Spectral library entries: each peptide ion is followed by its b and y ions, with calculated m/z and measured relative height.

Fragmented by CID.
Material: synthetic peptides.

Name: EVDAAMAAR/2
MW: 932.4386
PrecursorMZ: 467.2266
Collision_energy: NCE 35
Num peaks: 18
175.119 20 y1+
229.118 9 b2+
246.156 37 y2+
260.139 1 y5++
295.658 1 y6++
317.193 87 y3+
344.145 2 b3+
353.171 9 y7++
415.182 8 b4+
448.234 100 y4+
486.219 5 b5+
519.271 59 y5+
590.308 10 y6+
617.260 4 b6+
688.297 3 b7+
705.335 30 y7+
759.334 3 b8+
804.403 1 y8+

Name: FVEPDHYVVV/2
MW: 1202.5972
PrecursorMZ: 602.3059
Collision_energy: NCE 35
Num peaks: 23
217.155 15 y2+
247.144 14 b2+
316.223 1 y3+
363.166 1 b6++
376.187 10 b3+
414.716 1 y7++
444.698 1 b7++
473.239 1 b4+
479.237 5 y8++
479.286 5 y4+
494.232 36 b8++
528.772 1 y9++
543.766 100 b9++
588.266 1 b5+
616.345 1 y5+
725.325 2 b6+
731.372 1 y6+
828.425 25 y7+
888.389 3 b7+
957.468 22 y8+
987.457 63 b8+
1056.536 1 y9+
1086.526 27 b9+

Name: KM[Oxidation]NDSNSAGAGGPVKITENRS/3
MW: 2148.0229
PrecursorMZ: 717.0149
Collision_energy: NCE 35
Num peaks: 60
253.107 1 b4++
253.122 1 y4++
262.151 2 y2+
276.138 2 b2+
360.188 1 y6++
376.194 26 y3+
390.181 1 b3+
397.161 1 b7++
424.235 8 y7++
432.679 1 b8++
461.190 1 b9++
496.709 1 b10++
505.208 15 b4+
505.237 15 y4+
522.296 12 y9++
525.219 2 b11++
550.807 5 y10++
579.317 11 y11++
592.240 2 b5+
602.257 3 b13++
606.284 28 y5+
614.836 7 y12++
643.347 13 y13++
651.791 3 b14++
678.865 9 y14++
706.282 12 b6+
719.368 8 y6+
722.381 8 y15++
772.380 8 b16++
779.403 15 y16++
793.315 3 b7+
822.904 85 b17++
822.919 85 y17++
847.463 22 y7+
864.352 3 b8+
880.432 26 y18++
887.425 24 b18++
921.373 4 b9+
937.454 65 y19++
944.447 2 b19++
946.532 5 y8+
992.410 4 b10+
1010.971 100 y20++
1022.497 1 b20++
1043.584 13 y9+
1049.432 3 b11+
1100.606 4 y10+
1106.453 6 b12+
1157.627 8 y11+
1203.506 1 b13+
1228.664 1 y12+
1285.686 5 y13+
1302.574 4 b14+
1356.723 1 y14+
1430.669 1 b15+
1443.755 1 y15+
1557.798 1 y16+
1644.801 1 b17+
1644.830 1 y17+
1759.857 1 y18+

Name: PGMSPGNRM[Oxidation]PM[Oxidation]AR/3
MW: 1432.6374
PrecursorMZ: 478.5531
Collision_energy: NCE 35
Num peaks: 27
155.081 6 b2+
175.119 1 y1+
197.099 1 y3++
246.156 1 y2+
286.122 5 b3+
373.154 8 b4+
393.191 2 y3+
397.194 2 y6++
399.190 2 b8++
454.215 5 y7++
470.207 18 b5+
472.707 25 b9++
490.244 1 y4+
521.234 1 b10++
527.228 1 b6+
531.253 45 y9++
574.769 26 y10++
594.752 4 b11++
630.270 2 b12++
637.280 35 y5+
640.289 43 y11++
641.271 7 b7+
668.800 100 y12++
793.381 1 y6+
797.372 1 b8+
944.408 1 b9+
964.445 1 y8+

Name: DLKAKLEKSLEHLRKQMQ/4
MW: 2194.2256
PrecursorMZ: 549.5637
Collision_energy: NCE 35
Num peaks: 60
179.110 1 b3++
186.120 1 b5+++
229.118 3 b2+
268.490 1 y6+++
278.117 2 y2+
309.527 1 b8+++
314.176 1 y7+++
335.218 1 b6++
338.538 1 b9+++
357.191 1 y8+++
357.213 1 b3+
376.233 1 b10+++
394.885 1 y9+++
402.231 1 y6++
406.175 3 y3+
419.247 1 b11+++
428.250 2 b4+
463.787 5 b8++
464.933 3 b12+++
466.594 3 y11+++
470.761 9 y7++
507.303 4 b9++
509.608 1 y12+++
534.270 2 y4+
535.282 100 y8++
547.303 1 y13+++
554.661 1 b14+++
556.345 1 b5+
590.001 5 y14+++
591.824 4 y9++
597.360 3 b15+++
613.680 21 y15+++
628.366 7 b11++
635.340 15 y10++
640.046 5 b16+++
669.429 2 b6+
683.726 12 b17+++
690.372 5 y5+
696.896 3 b12++
699.388 12 y11++
753.438 1 b13++
763.909 3 y12++
798.472 2 b7+
803.456 2 y6+
820.451 7 y13++
831.489 1 b14++
884.499 2 y14++
895.536 1 b15++
920.017 3 y15++
926.567 1 b8+
940.515 1 y7+
959.565 1 b16++
1013.599 1 b9+
1025.085 1 b17++
1040.607 1 y17++
1069.557 1 y8+
1126.683 1 b10+
1182.641 1 y9+
1255.726 1 b11+
1269.673 1 y10+

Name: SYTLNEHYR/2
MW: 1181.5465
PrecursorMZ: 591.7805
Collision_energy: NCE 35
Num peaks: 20
175.119 3 y1+
251.103 9 b2+
338.182 20 y2+
352.150 14 b3+
359.667 3 y5++
416.209 10 y6++
423.193 1 b7++
465.234 3 b4+
466.733 100 y7++
475.241 21 y3+
548.265 16 y8++
579.277 5 b5+
604.284 15 y4+
708.320 3 b6+
718.327 43 y5+
831.411 22 y6+
845.379 11 b7+
932.458 34 y7+
1008.442 8 b8+
1095.522 1 y8+

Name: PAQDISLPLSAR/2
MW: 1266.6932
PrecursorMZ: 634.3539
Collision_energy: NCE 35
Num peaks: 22
246.156 2 y2+
297.156 17 b3+
333.188 5 y3+
372.224 1 y7++
412.183 29 b4+
446.272 3 y4+
486.280 1 y9++
525.267 36 b5+
543.325 85 y5+
550.309 8 y10++
612.299 16 b6+
656.409 28 y6+
725.383 17 b7+
743.441 100 y7+
822.436 1 b8+
856.525 27 y8+
935.520 3 b9+
971.552 29 y9+
1022.552 2 b10+
1093.589 2 b11+
1099.611 11 y10+
1170.648 3 y11+

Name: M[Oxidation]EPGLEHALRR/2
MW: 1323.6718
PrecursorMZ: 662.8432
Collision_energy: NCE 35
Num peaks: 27
277.085 1 b2+
326.704 1 y5++
331.220 1 y2+
374.138 1 b3+
391.225 1 y6++
431.159 1 b4+
441.195 1 b8++
444.304 1 y3+
447.767 1 y7++
476.278 1 y8++
497.737 1 b9++
515.341 2 y4+
524.804 100 y9++
544.244 1 b5+
575.787 1 b10++
589.325 3 y10++
652.400 11 y5+
673.286 2 b6+
781.443 1 y6+
810.345 1 b7+
881.382 1 b8+
894.527 1 y7+
951.548 1 y8+
994.466 1 b9+
1048.601 1 y9+
1150.567 5 b10+
1177.644 1 y10+

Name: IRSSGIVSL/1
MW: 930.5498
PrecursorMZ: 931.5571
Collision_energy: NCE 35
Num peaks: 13
270.192 2 b2+
318.202 1 y3+
357.224 2 b3+
431.286 1 y4+
444.257 4 b4+
488.308 1 y5+
501.278 2 b5+
575.340 1 y6+
614.362 4 b6+
662.372 1 y7+
713.430 10 b7+
800.462 14 b8+
818.473 100 y8+

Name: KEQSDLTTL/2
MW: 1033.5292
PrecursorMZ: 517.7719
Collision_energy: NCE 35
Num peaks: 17
233.150 61 y2+
258.145 2 b2+
334.197 34 y3+
351.177 3 b6++
386.203 15 b3+
401.701 3 b7++
447.281 15 y4+
452.225 39 b8++
473.235 10 b4+
562.308 4 y5+
588.262 21 b5+
649.340 17 y6+
701.346 61 b6+
777.399 5 y7+
802.394 100 b7+
903.442 85 b8+
906.441 1 y8+